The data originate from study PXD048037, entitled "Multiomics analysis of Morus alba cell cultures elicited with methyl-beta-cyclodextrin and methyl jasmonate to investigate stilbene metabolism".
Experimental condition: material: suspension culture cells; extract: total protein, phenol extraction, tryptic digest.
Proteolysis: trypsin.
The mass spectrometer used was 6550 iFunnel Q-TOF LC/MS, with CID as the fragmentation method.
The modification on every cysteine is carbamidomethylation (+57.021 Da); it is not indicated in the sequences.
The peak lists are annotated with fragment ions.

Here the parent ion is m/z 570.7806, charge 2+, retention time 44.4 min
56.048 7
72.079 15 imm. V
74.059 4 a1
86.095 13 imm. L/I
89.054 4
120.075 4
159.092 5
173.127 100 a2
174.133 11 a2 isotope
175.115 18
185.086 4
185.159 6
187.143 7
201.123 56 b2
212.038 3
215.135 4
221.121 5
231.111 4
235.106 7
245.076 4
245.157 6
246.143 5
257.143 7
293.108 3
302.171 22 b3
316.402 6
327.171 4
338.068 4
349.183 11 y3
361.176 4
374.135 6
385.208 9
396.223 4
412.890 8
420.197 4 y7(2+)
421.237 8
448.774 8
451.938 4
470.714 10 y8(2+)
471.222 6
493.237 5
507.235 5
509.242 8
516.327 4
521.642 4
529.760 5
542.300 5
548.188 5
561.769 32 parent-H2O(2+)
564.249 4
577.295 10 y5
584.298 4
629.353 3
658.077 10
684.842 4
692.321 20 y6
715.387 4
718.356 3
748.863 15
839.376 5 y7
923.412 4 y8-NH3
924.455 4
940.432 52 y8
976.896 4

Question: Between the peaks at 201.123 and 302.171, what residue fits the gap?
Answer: Between the peaks lies a gap of 101.048, matching threonine (T), for which the residue mass is 101.048.

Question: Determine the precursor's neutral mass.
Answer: 1139.547 Da; that is (m/z − 1.00728) times 2.

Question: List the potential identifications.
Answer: {"TVTFDDLSSR": 0.99}

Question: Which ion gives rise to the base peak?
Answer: m/z 173.127 is due to a2, that is, the first 2 residues (TV), charge 1+, minus CO.

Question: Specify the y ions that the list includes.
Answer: y3, y5, y6, y7 and y8.

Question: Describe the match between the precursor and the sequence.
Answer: Using the theoretical m/z of 570.7802, one obtains an error of +0.7 ppm.

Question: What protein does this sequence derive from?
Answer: Phospho-2-dehydro-3-deoxyheptonate aldolase (L484_012737, W9RWI1, Morus notabilis), residues 499 to 508.